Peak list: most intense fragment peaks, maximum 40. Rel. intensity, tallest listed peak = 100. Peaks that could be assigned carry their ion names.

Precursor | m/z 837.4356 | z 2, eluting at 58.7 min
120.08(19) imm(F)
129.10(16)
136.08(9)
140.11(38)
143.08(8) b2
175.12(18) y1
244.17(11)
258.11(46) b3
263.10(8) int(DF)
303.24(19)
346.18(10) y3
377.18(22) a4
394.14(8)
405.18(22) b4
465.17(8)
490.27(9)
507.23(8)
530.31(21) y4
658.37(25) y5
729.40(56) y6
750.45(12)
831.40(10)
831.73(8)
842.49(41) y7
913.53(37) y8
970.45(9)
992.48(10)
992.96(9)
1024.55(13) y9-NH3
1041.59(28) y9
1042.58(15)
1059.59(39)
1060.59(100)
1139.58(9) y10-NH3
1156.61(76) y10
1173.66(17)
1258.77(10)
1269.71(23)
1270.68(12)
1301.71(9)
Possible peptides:
  AADFIDQALAQK(+56.03)NGR | probable, 90%
Modifications: propionylation on K12 | Formula: C72H116N22O24 | Mass error: +2.0 ppm | Share of listed intensity explained: 53% | Backbone bonds with an ion: 12 of 14 | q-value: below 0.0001 | Protein: Dual specificity protein phosphatase 3 (DUSP3, P51452) | Organism: Homo sapiens | Residues whose order the peaks leave open: N13-G14

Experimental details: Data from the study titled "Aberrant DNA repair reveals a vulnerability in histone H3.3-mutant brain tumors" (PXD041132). Material from Homo sapiens was analysed. Recorded for this sample: strain: U2OS; material: cells (histone gel bands from total extract). The protease used was trypsin. Instrument and fragmentation method: Q Exactive HF, HCD.